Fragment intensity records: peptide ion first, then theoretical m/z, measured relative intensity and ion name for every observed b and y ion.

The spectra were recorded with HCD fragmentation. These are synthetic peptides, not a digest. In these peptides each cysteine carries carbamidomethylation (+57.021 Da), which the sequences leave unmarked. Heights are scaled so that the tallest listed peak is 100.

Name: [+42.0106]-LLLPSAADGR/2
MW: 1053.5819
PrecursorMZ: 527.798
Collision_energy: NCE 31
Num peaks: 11
175.119 5 y1
232.140 9 y2
269.186 56 b2
337.167 27 y7²⁺
382.270 6 b3
393.709 4 y8²⁺
418.204 1 y4
489.242 3 y5
576.274 6 y6
673.326 100 y7
786.410 5 y8

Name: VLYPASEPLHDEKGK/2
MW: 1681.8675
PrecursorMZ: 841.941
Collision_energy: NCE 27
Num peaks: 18
204.134 4 y2
213.160 20 b2
332.229 1 y3
376.223 7 b3
461.272 3 y4
576.299 3 y5
605.807 1 y11²⁺
654.333 100 y12²⁺
713.358 3 y6
735.865 56 y13²⁺
760.388 2 b7
792.407 5 y14²⁺
923.495 16 y8
1052.537 3 y9
1139.569 7 y10
1210.606 4 y11
1307.659 29 y12
1470.722 3 y13

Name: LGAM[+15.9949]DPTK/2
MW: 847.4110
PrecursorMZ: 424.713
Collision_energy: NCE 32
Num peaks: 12
147.113 13 y1
171.113 28 b2
242.150 4 b3
248.160 9 y2
339.660 2 y6²⁺
345.213 75 y3
389.185 3 b4
460.240 11 y4
504.212 7 b5
607.276 11 y5
678.313 24 y6
735.334 100 y7

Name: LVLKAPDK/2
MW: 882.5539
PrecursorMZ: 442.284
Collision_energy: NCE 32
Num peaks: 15
147.113 14 y1
213.160 48 b2
262.140 7 y2
279.666 4 y5²⁺
326.244 2 b3
336.208 20 y6²⁺
359.193 68 y3
385.742 16 y7²⁺
430.230 50 y4
454.339 1 b4
525.376 5 b5
558.325 32 y5
671.409 100 y6
737.456 2 b7
770.477 17 y7

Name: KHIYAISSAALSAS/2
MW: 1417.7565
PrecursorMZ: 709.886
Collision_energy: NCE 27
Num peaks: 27
106.050 4 y1
177.087 18 y2
264.119 23 y3
266.161 7 b2
377.203 11 y4
379.245 12 b3
448.240 5 y5
450.751 3 b8²⁺
486.269 31 b9²⁺
519.277 2 y6
521.788 100 b10²⁺
542.309 11 b4
578.330 49 b11²⁺
606.309 1 y7
613.346 49 b5
621.846 56 b12²⁺
657.364 18 b13²⁺
693.341 4 y8
726.430 35 b6
806.425 2 y9
813.462 10 b7
900.494 6 b8
971.531 19 b9
1040.526 2 y11
1042.568 78 b10
1155.652 42 b11
1242.684 10 b12

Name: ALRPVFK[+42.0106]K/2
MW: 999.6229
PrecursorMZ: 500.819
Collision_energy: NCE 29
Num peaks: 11
147.113 100 y1
185.128 5 b2
317.218 46 y2
341.230 34 b3
427.766 30 b7²⁺
464.287 15 y3
537.351 21 b5
660.408 32 y5
684.419 63 b6
816.509 11 y6
854.525 82 b7

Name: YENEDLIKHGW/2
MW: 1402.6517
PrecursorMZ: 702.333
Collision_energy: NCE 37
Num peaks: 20
205.097 11 y1
262.119 17 y2
293.113 45 b2
377.224 1 y6²⁺
399.178 100 y3
407.156 12 b3
434.737 3 y7²⁺
499.259 1 y8²⁺
527.273 44 y4
536.199 3 b4
556.280 2 y9²⁺
620.801 1 y10²⁺
640.357 17 y5
651.226 4 b5
753.441 10 y6
764.310 1 b6
868.468 11 y7
997.510 5 y8
1111.553 8 y9
1240.596 2 y10

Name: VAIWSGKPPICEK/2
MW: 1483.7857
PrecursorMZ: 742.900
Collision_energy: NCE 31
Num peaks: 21
147.113 14 y1
171.113 14 b2
276.155 2 y2
284.197 14 b3
436.186 6 y3
470.276 5 b4
508.266 4 y9²⁺
557.308 3 b5
601.305 21 y10²⁺
605.326 15 b11²⁺
646.323 6 y5
657.847 12 y11²⁺
693.366 8 y12²⁺
742.425 13 b7
743.376 100 y6
839.477 2 b8
871.471 4 y7
928.492 14 y8
1015.524 25 y9
1201.603 18 y10
1314.688 2 y11